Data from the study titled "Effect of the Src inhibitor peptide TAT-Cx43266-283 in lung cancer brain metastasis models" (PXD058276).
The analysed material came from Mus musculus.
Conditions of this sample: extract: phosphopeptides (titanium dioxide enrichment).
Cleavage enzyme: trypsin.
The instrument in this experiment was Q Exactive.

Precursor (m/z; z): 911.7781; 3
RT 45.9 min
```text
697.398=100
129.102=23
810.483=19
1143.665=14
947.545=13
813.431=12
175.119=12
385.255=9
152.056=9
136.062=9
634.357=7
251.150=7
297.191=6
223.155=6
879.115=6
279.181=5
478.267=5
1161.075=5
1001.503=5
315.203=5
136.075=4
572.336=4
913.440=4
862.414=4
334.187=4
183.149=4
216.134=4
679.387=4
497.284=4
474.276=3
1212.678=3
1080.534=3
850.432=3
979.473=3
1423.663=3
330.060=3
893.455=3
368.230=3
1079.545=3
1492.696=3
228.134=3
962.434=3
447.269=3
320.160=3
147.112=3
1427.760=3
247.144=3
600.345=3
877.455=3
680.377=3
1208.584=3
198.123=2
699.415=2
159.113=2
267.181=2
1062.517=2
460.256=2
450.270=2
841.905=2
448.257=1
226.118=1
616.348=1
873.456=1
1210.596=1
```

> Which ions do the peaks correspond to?
* 175.119 = y1
* 385.255 = y3
* 600.345 = y5
* 697.398 = y6
* 810.483 = y7
* 947.545 = y8
* 474.276 = y8^2+
* 1143.665 = y10
* 572.336 = y10^2+
* 216.134 = b2
* 315.203 = b3
* 478.267 = b4
* 634.357 = b6
* 850.432 = b8
* 979.473 = b9
* 1080.534 = b10
* 1208.584 = b11
* 1423.663 = b13
* 962.434 = b17^2+
* 368.230 = y3-NH3
* 679.387 = y6-H2O
* 680.377 = y6-NH3
* 1212.678 = y11-H3PO4
* 1001.503 = y18-H3PO4^2+
* 1079.545 = y20-H3PO4^2+
* 1161.075 = y21-H3PO4^2+
* 198.123 = b2-H2O
* 297.191 = b3-H2O
* 460.256 = b4-H2O
* 616.348 = b6-H2O
* 1062.517 = b10-H2O
* 1492.696 = b14-H3PO4
* 913.440 = b17-H3PO4^2+
* 450.270 = a4
* 879.115 = precursor-H3PO4^3+
* 223.155 = internal HI-CO
* 226.118 = internal QP
* 251.150 = internal HI
* 320.160 = internal VYG
* 334.187 = internal PVH
* 447.269 = internal PVHI
* 136.075 = imm. Y

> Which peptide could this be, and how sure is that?
KSVYGVTDETQSQS(ph)PVHIPSQPIR
How sure: probable, 95%
Alternatives: n/a

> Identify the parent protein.
Regulator of G-protein signaling 6 (Rgs6, Q9Z2H2), residues 231 to 254.

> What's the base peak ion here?
The identity of the m/z 697.398 peak is y6: the last 6 residues (PSQPIR), charge 1+.

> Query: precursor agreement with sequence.
Theory gives m/z 911.7796; the error is then -1.7 ppm.